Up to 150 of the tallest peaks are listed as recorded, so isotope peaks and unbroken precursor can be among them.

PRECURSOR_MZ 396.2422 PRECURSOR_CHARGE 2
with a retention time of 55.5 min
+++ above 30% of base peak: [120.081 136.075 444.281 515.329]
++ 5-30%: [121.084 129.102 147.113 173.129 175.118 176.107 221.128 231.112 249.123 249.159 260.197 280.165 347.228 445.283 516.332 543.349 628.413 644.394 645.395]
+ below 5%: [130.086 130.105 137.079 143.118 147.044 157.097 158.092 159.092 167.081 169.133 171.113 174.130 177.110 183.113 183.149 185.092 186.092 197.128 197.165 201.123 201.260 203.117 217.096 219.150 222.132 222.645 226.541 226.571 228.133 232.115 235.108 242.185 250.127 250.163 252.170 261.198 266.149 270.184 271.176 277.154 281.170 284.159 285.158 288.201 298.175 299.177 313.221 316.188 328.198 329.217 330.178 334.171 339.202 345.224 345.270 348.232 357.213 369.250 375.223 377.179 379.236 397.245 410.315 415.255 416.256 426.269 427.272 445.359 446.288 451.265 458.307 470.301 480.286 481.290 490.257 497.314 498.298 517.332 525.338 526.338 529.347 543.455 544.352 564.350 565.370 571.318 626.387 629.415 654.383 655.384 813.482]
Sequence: YLGLGIR
Certainty: secure, 98%
Modifications: none
Theoretical neutral mass: 790.4701 Da
Precursor mass error: -0.3 ppm
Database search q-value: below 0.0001
Taxon: Fervidobacterium pennivorans
Observed mass: 790.470 Da
Assigned peaks: 175.118 y1 | 288.201 y2 | 345.224 y3 | 458.307 y4 | 515.329 y5 | 628.413 y6 | 277.154 b2 | 334.171 b3 | 158.092 y1-NH3 | 271.176 y2-NH3 | 328.198 y3-NH3 | 498.298 y5-NH3 | 249.159 a2 | 228.133 int GLG | 136.075 Y immonium | 137.079 Y immonium M+1 | 250.163 a2 M+1 | 516.332 y5 M+1 | 517.332 y5 M+2 | 629.415 y6 M+1

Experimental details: The sample under study is from Fervidobacterium pennivorans DSM 9078. Sample details: strain: DSM 9078; genome: CP003260. Enzyme: trypsin. Data were collected on Orbitrap Exploris 480.